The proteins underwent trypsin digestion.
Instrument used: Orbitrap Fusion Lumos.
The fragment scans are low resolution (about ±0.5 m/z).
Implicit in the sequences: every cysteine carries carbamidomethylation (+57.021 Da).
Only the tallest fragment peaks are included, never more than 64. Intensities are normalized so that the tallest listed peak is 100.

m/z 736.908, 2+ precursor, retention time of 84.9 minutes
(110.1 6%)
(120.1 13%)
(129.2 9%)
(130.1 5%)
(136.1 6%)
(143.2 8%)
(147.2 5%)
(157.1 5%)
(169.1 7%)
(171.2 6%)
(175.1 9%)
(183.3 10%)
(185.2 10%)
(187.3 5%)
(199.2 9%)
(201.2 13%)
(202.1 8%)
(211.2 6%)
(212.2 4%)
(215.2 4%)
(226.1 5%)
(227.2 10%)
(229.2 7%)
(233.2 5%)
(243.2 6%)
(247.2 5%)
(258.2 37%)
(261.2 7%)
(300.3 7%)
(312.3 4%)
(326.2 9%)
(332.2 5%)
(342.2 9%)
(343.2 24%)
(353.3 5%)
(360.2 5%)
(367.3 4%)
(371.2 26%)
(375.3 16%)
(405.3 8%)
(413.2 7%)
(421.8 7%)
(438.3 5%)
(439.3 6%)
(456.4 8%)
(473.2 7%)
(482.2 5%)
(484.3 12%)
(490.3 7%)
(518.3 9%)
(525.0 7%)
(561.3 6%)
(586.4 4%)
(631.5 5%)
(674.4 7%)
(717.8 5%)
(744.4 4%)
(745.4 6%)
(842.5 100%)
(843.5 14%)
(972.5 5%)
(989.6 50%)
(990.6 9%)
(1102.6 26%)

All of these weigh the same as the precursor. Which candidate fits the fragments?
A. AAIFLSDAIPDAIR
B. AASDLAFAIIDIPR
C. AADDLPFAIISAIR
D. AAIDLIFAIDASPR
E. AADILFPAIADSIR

Answer: E, AADILFPAIADSIR. Matched b and y ions per candidate: 2 for A, 3 for B, 3 for C, 8 for D and 15 for E.

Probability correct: 0.99
Assignments: y1 = 175.1; y3 = 375.3; y4 = 490.3; y5 = 561.3; y6 = 674.4; y7 = 745.4; y8 = 842.5; y8^2 = 421.8; y9 = 989.6; y10 = 1102.6; b2 = 143.2; b3 = 258.2; b4 = 371.2; b5 = 484.3; b6 = 631.5; y1-H2O = 157.1; y4-NH3 = 473.2; y9-NH3 = 972.5; b4-H2O = 353.3; a4 = 343.2; a5 = 456.4; imm(F) = 120.1; y8 isotope = 843.5; y9 isotope = 990.6